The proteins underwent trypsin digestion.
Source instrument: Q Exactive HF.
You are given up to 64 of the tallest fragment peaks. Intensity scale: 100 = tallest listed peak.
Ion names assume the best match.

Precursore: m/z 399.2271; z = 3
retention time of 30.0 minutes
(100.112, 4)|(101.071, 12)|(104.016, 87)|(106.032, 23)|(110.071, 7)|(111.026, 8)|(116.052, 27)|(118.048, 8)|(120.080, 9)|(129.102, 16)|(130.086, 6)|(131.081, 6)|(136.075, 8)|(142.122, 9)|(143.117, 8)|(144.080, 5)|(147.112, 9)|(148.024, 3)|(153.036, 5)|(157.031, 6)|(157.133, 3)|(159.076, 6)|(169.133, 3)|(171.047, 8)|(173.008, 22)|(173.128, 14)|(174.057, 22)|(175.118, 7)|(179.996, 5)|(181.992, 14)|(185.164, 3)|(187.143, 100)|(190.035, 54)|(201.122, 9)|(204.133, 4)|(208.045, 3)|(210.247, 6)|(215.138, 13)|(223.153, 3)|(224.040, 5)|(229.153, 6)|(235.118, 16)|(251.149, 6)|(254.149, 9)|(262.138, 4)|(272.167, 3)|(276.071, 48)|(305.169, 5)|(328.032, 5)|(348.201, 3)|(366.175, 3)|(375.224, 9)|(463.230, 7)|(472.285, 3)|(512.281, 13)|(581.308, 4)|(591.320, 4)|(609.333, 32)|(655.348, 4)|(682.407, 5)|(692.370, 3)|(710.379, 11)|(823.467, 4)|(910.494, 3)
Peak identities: 147.112 -> y1, 262.138 -> y2, 375.224 -> y3, 512.281 -> y4, 609.333 -> y5, 305.169 -> y5(2+), 710.379 -> y6, 823.467 -> y7, 910.494 -> y8, 215.138 -> b2, 129.102 -> y1-H2O, 130.086 -> y1-NH3, 591.320 -> y5-H2O, 692.370 -> y6-H2O, 187.143 -> a2, 348.201 -> internal PHL, 366.175 -> internal HLD, 463.230 -> internal PHLD, 110.071 -> imm. H
Leading candidate: TIASLTPHLDK (0.99)
Modified residues: none
Calculated mass: 1194.6608 Da
Precursor mass error: -1.1 ppm
Backbone bonds with an ion: 9 of 10
Neutral mass: 1194.659 Da
Order taken from the database: T1-I2